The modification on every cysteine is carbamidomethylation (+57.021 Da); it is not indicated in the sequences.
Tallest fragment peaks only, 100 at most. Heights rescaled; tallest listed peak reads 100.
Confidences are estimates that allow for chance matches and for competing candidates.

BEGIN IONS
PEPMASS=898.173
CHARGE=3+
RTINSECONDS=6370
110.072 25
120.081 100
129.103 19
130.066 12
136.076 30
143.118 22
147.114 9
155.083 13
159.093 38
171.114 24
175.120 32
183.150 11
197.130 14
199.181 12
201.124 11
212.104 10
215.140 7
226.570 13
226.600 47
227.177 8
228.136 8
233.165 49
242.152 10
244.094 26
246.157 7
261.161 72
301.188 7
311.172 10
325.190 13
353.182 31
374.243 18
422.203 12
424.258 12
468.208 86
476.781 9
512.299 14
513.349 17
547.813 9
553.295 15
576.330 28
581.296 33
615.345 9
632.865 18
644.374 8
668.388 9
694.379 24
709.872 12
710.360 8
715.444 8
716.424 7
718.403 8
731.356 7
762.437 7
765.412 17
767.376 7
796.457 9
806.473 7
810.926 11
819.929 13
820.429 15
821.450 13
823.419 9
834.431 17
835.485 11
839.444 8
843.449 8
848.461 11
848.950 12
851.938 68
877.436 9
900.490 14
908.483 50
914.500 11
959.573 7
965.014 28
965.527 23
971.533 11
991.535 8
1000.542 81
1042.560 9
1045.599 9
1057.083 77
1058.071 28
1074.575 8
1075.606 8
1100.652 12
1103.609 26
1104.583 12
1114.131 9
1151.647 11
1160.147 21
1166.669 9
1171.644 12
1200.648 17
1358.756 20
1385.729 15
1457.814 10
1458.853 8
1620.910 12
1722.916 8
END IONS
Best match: FLILGGGSLLTYVSAN(+0.98)STGDVLPIKR
Certainty: 45%
Matched peaks: imm F at 120.081; b2 at 261.161; a2 at 233.165; y1 at 175.120; imm Y at 136.076; y22(2+) at 1103.609; y18-18(2+) at 965.527; y23(2+) at 1160.147; b3 at 374.243; y11 at 1200.648; y4 at 513.349; y15(2+) at 810.926; y14 at 1457.814; int(LGG) at 228.136

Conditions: The sample was sourced from Arabidopsis thaliana. The proteins were cleaved with trypsin. Fragmentation was carried out by HCD, with Orbitrap Exploris 240 as the instrument.